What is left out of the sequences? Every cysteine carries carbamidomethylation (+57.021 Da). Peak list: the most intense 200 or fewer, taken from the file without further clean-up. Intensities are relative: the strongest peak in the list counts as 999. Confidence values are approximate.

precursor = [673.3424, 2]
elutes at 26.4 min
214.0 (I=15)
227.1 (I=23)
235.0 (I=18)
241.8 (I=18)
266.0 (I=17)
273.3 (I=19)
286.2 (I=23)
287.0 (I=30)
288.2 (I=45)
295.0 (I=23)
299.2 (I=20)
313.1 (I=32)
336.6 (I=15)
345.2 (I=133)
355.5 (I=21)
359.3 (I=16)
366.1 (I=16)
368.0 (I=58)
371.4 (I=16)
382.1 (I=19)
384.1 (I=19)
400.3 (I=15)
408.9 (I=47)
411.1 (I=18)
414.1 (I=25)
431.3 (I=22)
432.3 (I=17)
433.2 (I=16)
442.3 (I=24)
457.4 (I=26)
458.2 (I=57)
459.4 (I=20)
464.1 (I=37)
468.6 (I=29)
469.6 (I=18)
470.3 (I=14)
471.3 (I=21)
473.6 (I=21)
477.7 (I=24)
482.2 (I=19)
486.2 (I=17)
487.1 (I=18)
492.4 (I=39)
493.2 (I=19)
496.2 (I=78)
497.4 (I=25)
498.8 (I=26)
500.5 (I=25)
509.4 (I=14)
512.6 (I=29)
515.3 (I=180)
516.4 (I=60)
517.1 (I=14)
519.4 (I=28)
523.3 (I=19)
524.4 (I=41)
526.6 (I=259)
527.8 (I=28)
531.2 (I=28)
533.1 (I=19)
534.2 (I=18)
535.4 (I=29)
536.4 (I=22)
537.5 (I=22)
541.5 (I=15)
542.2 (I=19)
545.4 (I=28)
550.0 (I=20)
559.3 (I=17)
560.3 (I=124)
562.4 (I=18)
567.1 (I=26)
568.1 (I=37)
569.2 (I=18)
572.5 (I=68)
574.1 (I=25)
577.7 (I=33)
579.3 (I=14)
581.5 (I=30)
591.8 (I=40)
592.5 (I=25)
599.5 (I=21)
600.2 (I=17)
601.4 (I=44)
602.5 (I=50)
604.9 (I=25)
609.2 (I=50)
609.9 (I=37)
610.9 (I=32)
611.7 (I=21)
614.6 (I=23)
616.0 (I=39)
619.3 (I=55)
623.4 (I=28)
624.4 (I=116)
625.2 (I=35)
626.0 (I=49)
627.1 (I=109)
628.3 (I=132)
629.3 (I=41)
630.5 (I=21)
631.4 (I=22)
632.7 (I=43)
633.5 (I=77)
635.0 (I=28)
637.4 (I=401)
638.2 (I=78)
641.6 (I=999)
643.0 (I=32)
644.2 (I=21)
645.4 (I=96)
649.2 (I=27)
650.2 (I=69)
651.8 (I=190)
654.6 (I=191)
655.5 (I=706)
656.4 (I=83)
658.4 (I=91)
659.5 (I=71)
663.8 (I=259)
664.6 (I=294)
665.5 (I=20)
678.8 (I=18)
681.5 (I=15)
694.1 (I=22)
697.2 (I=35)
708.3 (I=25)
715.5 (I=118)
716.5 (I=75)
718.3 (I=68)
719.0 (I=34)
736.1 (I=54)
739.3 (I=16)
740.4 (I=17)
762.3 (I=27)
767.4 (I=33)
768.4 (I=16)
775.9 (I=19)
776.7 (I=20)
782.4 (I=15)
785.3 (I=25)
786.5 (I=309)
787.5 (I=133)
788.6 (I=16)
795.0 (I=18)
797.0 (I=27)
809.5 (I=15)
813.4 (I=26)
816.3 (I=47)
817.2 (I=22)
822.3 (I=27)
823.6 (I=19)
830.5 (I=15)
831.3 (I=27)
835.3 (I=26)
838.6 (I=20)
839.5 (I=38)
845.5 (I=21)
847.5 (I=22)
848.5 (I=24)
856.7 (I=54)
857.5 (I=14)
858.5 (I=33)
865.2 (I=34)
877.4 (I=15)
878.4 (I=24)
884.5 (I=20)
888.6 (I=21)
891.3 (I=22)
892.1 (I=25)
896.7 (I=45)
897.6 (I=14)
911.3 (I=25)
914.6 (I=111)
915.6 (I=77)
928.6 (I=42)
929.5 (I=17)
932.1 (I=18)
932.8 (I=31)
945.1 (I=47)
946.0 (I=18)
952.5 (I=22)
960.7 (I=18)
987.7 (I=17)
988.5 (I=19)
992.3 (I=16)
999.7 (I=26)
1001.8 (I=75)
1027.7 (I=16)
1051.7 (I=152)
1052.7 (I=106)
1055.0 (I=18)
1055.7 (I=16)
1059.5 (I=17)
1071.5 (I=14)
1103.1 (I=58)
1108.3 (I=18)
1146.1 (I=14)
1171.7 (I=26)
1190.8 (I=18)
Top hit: M[Oxidation]M[Oxidation]HQASIGLGIR
Estimated probability: 99%
Competing matches: none
PTMs: oxidation on M1 and oxidation on M2
Formula: C55H96N18O17S2
Precursor error: +4.5 ppm
Bonds covered: 8 of 11
Protein's organism: Cutibacterium granulosum
Residues whose order the peaks leave open: G8-L9, I11-R12
Peak annotations: 786.5 is y8; 664.6 is prec-H2O++; 526.6 is y10++; 515.3 is y5; 1051.7 is y10; 345.2 is y3; 787.5 is y8 M+1; 628.3 is y6; 560.3 is b4; 715.5 is y7; 914.6 is y9; 1052.7 is y10 M+1; 915.6 is y9 M+1; 718.3 is b6; 516.4 is y5 M+1; 288.2 is y2; 629.3 is y6 M+1; 414.1 is b3-H2O

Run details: The sample derives from Cutibacterium granulosum DSM 20700. Protein cleavage by trypsin. Fragmentation by CID; spectra measured on Orbitrap Fusion Lumos. MS2 resolution: low (0.5 m/z tolerance).